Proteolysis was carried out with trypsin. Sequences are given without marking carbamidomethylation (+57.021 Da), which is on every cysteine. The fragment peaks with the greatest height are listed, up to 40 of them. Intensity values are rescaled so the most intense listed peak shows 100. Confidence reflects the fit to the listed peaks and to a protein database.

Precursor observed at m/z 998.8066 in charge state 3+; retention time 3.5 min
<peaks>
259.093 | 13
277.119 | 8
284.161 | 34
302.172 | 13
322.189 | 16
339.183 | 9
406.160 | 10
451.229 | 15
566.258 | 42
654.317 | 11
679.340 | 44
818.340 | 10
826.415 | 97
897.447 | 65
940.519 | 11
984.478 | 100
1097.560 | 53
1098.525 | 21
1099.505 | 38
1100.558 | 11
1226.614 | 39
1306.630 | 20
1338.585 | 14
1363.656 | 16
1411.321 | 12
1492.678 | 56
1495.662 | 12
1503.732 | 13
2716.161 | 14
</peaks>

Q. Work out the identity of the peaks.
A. 322.19 [y2 +FR], 451.23 [y3 +E], 566.26 [y4 +D], 679.34 [y5 +L], 826.42 [y6 +F], 897.45 [y7 +A], 984.48 [y8 +S], 1097.56 [y9 +L], 1226.61 [y10 +E], 302.17 [b3 +STI], 1306.63 [b12], 1363.66 [b13 +G], 1492.68 [b14 +E], 284.16 [b3-H2O], 259.09 [int EE], 277.12 [int EF], 406.16 [int EFE]

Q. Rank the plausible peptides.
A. STIIVGHPEENEGEFEELSAFLDEFR
Assignment confidence: 0.99

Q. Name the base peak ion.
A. What appears at m/z 984.478 is y8, namely the last 8 residues (SAFLDEFR), charge 1+.